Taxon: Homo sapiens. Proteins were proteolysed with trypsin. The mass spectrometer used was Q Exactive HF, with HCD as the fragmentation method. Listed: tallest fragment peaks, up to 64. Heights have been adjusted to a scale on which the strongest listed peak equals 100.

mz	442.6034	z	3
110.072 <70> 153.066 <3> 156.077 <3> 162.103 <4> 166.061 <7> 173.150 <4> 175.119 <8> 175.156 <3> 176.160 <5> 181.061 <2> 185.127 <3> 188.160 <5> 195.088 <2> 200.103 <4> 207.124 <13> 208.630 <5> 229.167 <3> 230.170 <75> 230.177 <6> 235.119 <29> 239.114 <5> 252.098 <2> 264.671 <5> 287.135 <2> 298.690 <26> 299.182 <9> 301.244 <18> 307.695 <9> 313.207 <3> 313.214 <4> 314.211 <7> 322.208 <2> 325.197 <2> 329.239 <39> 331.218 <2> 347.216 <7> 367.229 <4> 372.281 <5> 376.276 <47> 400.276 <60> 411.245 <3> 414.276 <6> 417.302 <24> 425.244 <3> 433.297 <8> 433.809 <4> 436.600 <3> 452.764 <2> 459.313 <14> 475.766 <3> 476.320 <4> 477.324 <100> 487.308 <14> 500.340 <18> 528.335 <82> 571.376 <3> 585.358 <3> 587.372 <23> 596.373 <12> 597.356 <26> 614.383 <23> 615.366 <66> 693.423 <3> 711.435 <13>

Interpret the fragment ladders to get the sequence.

For precursor m/z 442.6034 and charge 3+: neutral mass 1324.788 Da.

y ladder (C-terminus first), start = water + proton (19.018):
y1 376.276: +357.258 = K(+229.16)
y2 477.324: +101.048 = T
y3 614.383: +137.059 = H
y4 711.435: +97.052 = P
Interval from the last y ion to the full peptide (MH+): 614.36 = a gap, left open

Here is the b series, read from the N-terminus and starting from a proton (1.007):
b1 329.239: +328.232 = V with the terminal +229.16
b2 400.276: +71.037 = A
b3 528.335: +128.059 = Q
b4 615.366: +87.031 = S

The match is the peptide (+229.16)-VAQSPHTK(+229.16). Its calculated mass is 1324.787 Da.

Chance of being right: 99%
Interpreted peaks:
110.072 imm(H)
200.103 internal AQ
207.124 internal PH-CO
230.170 intact tag
235.119 internal PH
239.114 internal HT
287.135 internal AQS
298.690 y3-H2O^2
299.182 y3-NH3^2
301.244 a1
307.695 y3^2
329.239 b1
347.216 y4-H2O^2
372.281 a2
376.276 y1
400.276 b2
425.244 b6^2
436.600 precursor-H2O^3
459.313 y2-H2O
475.766 b7^2
477.324 y2
500.340 a3
528.335 b3
587.372 a4
596.373 y3-H2O
597.356 b4-H2O
614.383 y3
615.366 b4
693.423 y4-H2O
711.435 y4